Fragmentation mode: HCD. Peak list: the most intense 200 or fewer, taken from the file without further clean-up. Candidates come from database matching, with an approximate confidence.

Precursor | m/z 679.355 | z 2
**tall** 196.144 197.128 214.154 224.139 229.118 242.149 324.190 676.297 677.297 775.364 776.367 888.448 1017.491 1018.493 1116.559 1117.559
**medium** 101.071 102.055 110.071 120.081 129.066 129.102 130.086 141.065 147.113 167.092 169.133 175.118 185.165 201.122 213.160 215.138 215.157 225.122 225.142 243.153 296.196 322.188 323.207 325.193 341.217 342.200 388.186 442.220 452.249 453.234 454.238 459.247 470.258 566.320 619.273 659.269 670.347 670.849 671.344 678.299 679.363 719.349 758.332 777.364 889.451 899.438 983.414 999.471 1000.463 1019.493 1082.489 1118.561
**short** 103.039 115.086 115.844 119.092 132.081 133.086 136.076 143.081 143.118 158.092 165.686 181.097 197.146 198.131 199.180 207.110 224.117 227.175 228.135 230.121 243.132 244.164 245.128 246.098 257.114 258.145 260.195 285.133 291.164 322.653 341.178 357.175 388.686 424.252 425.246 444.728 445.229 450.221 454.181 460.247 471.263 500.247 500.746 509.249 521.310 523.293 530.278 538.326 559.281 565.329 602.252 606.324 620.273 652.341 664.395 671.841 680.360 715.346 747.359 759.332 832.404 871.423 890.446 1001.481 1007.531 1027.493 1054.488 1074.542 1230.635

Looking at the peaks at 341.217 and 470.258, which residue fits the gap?
Peak-to-peak difference 129.041; matches glutamate (E), residue mass 129.043.

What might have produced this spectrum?
QLVEIVGC(cam)HFR [high, 99%]

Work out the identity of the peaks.
101.071 a1, 102.055 imm E, 110.071 imm H, 120.081 imm F, 158.092 y1-NH3, 175.118 y1, 185.165 int(LV-CO), 201.122 int(VE-CO), 213.160 int(LV), 214.154 a2, 215.138 int(EI-CO), 215.157 a2 isotope, 224.139 b2-H2O, 225.122 b2-NH3, 225.142 b2-H2O isotope, 229.118 int(VE), 230.121 int(VE) isotope, 242.149 b2, 243.132 int(EI), 243.153 b2 isotope, 285.133 int(HF), 322.188 y2, 323.207 b3-H2O, 324.190 b3-NH3, 325.193 b3-NH3 isotope, 341.217 b3, 342.200 int(LVE), 388.186 y6++, 388.686 y6++ isotope, 442.220 y3-NH3, 444.728 y7++, 445.229 y7++ isotope, 452.249 b4-H2O, 453.234 b4-NH3, 454.238 b4-NH3 isotope, 459.247 y3, 460.247 y3 isotope, 470.258 b4, 471.263 b4 isotope, 500.247 y8-H2O++, 500.746 y8-H2O++ isotope, 509.249 y8++, 565.329 b5-H2O, 566.320 b5-NH3, 602.252 y4-NH3, 606.324 y10-H2O++, 619.273 y4, 620.273 y4 isotope, 659.269 y5-NH3, 664.395 b6-H2O, 670.347 precursor-H2O++, 670.849 precursor-H2O++ isotope, 676.297 y5, 677.297 y5 isotope, 678.299 y5 2nd isotope, 758.332 y6-NH3, 759.332 y6-NH3 isotope, 775.364 y6, 776.367 y6 isotope, 777.364 y6 2nd isotope, 871.423 y7-NH3, 888.448 y7, 889.451 y7 isotope, 890.446 y7 2nd isotope, 999.471 y8-H2O, 1017.491 y8, 1018.493 y8 isotope, 1019.493 y8 2nd isotope, 1116.559 y9, 1117.559 y9 isotope, 1118.561 y9 2nd isotope

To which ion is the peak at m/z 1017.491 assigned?
The ion observed at m/z 1017.491 is y8. It represents the last 8 residues (EIVGCHFR), charge 1+.